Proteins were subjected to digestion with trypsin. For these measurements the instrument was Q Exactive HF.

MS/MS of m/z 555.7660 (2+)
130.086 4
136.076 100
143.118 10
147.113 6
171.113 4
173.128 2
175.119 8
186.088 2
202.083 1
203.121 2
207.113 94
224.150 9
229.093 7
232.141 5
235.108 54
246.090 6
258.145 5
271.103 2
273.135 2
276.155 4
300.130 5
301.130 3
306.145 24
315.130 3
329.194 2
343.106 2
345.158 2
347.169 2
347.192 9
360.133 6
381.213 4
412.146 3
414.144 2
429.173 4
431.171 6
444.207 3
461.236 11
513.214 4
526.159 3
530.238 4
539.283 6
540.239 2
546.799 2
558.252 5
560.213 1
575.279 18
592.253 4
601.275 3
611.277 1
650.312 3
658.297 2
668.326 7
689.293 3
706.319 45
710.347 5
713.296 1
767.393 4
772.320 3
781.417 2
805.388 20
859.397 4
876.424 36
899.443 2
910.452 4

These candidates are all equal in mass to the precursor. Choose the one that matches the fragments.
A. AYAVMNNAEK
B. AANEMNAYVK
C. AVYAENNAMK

The peptide is AYAVMNNAEK (A). A count of matched b and y ions gives 10 for A, 1 for B and 3 for C.

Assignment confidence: 99%
Fragment assignments:
130.086,y1-NH3
136.076,Imm-Y
143.118,internal AV-CO
147.113,y1
171.113,internal AV
186.088,internal NA
207.113,a2
229.093,internal NN
235.108,b2
246.090,internal MN
258.145,y2-H2O
276.155,y2
300.130,internal NNA
306.145,b3
315.130,internal NAE
345.158,internal VMN
347.192,y3
360.133,internal MNN
429.173,internal NNAE
431.171,internal MNNA
444.207,y4-NH3
461.236,y4
558.252,y5-NH3
575.279,y5
689.293,y6-NH3
706.319,y6
805.388,y7
859.397,y8-NH3
876.424,y8